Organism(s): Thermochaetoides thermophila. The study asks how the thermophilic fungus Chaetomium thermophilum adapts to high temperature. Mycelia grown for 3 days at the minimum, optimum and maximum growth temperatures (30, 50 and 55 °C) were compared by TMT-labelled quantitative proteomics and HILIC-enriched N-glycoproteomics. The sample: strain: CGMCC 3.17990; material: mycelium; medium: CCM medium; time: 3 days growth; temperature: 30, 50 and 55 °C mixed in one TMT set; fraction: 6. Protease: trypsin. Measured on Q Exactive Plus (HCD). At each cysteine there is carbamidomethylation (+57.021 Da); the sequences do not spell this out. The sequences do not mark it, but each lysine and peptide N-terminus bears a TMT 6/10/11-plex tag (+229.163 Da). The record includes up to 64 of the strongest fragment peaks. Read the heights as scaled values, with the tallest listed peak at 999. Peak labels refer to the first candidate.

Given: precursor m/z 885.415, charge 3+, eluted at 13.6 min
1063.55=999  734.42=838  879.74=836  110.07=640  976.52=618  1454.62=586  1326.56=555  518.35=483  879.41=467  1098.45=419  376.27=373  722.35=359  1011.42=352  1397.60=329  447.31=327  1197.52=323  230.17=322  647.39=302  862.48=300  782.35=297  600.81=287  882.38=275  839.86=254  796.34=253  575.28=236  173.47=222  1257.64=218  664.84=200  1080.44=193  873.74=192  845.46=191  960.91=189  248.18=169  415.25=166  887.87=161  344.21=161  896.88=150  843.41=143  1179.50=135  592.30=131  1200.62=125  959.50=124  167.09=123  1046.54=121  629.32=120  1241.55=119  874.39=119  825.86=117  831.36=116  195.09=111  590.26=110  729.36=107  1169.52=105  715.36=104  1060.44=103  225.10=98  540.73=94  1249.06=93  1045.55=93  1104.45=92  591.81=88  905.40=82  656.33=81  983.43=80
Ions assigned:
imm. H	110.07
GH-CO internal	167.09
GH internal	195.09
HS internal	225.10
whole tag	230.17
b1	344.21
y1	376.27
b2	415.25
y2	447.31
y3	518.35
b3	575.28
y9-H2O++	591.81
y9-NH3++	592.30
y9++	600.81
y10++	629.32
y4	647.39
y11-NH3++	656.33
y11++	664.84
b4	722.35
y12++	729.36
y5	734.42
b12++	796.34
b13++	839.86
y6-NH3	845.46
y6	862.48
p-H2O+++	879.41
p-NH3+++	879.74
b5	882.38
b14-H2O++	887.87
b14++	896.88
y7-NH3	959.50
b15++	960.91
y7	976.52
a6	983.43
b6	1011.42
y8-H2O	1045.55
b17-NH3++	1060.44
y8	1063.55
b7-H2O	1080.44
b7	1098.45
a8	1169.52
b8-H2O	1179.50
b8	1197.52
y9	1200.62
y10	1257.64
b9	1326.56
b10	1397.60
b11	1454.62
Possible sequences:
1. NACFCESVEAGHSNQSEAAK | 0.99
Modified residues: only the fixed ones; Formula: C103[13C]8H174N30[15N]2O39S2; Calculated mass: 2653.2266 Da; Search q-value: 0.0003; From protein: 3'(2'),5'-bisphosphate nucleotidase (CTHT_0043470, G0S8U6); Stretches of unproven order: none